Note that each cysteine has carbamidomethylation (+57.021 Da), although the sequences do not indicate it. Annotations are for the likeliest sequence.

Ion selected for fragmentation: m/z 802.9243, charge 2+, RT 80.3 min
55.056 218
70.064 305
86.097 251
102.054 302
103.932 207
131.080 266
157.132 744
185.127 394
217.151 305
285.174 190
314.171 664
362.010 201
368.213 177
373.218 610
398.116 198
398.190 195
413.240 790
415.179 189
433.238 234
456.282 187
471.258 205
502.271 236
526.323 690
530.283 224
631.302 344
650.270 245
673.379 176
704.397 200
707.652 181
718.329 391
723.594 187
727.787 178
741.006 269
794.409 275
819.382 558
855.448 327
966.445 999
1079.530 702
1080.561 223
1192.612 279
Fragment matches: 373.22 y3, 502.27 y4, 631.30 y5, 718.33 y6, 819.38 y7, 966.45 y8, 1079.53 y9, 1192.61 y10, 185.13 b2, 314.17 b3, 413.24 b4, 526.32 b5, 157.13 a2, 794.41 parent-NH3++, 70.06 imm(P), 86.10 imm(L/I), 102.05 imm(E)
Candidate peptides:
* AIEVILFTSEEPTR (0.90)
PTMs: none; Elemental formula: C72H117N17O24; Precursor error: -7.3 ppm; Cleavages seen: 10 of 13; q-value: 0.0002

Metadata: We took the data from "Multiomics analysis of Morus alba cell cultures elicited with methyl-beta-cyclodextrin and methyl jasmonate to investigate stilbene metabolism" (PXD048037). Sampled organism(s): Morus alba. The sample: material: suspension culture cells; extract: total protein, phenol extraction, tryptic digest. The proteins had been digested by trypsin. Peptides were fragmented with CID and the spectra were recorded on 6550 iFunnel Q-TOF LC/MS.